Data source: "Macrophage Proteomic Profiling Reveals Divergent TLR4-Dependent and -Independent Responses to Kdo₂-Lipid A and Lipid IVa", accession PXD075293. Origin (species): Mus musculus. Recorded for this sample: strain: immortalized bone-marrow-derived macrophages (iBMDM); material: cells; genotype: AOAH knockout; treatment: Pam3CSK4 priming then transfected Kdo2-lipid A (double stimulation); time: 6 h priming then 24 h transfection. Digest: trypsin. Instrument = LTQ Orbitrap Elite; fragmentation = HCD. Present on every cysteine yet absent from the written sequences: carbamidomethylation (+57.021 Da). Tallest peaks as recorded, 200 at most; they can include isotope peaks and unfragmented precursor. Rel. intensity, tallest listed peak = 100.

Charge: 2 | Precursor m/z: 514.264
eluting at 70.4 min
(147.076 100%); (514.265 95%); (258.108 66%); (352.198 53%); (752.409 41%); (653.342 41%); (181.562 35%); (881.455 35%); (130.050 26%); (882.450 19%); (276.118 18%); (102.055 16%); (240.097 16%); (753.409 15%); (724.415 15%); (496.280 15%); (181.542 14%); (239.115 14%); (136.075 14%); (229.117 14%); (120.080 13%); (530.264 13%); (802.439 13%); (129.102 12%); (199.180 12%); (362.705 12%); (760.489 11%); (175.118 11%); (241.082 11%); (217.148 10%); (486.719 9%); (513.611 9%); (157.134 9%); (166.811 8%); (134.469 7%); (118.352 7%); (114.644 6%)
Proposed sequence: THLPGFVEQ 0.99
Mods: none; Chemical formula: C47H70N12O14; Bond coverage: 5 of 8; Stretches of unproven order: T1-H2, P4-F6
Fragment ions: Imm-E (102.055) | Imm-F (120.080) | y1-NH3 (130.050) | y1 (147.076) | int VE (229.117) | b2 (239.115) | y2-H2O (258.108) | y2 (276.118) | b3 (352.198) | precursor²⁺ (514.265) | int PGFVE (530.264) | b6 (653.342) | a7 (724.415) | b7 (752.409) | b7 isotope (753.409) | b8 (881.455)